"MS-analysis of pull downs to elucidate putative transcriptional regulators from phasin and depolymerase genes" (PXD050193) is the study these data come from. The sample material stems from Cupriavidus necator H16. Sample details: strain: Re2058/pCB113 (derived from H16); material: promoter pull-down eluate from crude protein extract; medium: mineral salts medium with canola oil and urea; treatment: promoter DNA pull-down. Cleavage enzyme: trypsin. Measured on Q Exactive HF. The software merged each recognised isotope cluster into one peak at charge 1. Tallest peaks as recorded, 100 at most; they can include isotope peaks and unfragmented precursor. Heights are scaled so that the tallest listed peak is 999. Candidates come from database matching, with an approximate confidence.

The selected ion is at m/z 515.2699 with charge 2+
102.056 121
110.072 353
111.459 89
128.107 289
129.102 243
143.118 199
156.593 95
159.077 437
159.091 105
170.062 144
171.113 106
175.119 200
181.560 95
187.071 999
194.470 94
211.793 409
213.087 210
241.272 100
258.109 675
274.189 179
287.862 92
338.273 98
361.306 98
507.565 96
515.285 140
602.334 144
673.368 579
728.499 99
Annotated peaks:
175.119 → y1
274.189 → y2
602.334 → y5
673.368 → y6
187.071 → b2
258.109 → b3
159.077 → a2
143.118 → internal AV-CO
171.113 → internal AV
102.056 → Imm-E
Best match: DAAVAQAEVR - 0.99
Mods: none; Calculated mass: 1028.5251 Da; Precursor mass error: +0.2 ppm; Share of listed intensity explained: 56%; Backbone bonds with an ion: 6 of 9; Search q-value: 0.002; Neutral mass: 1028.525 Da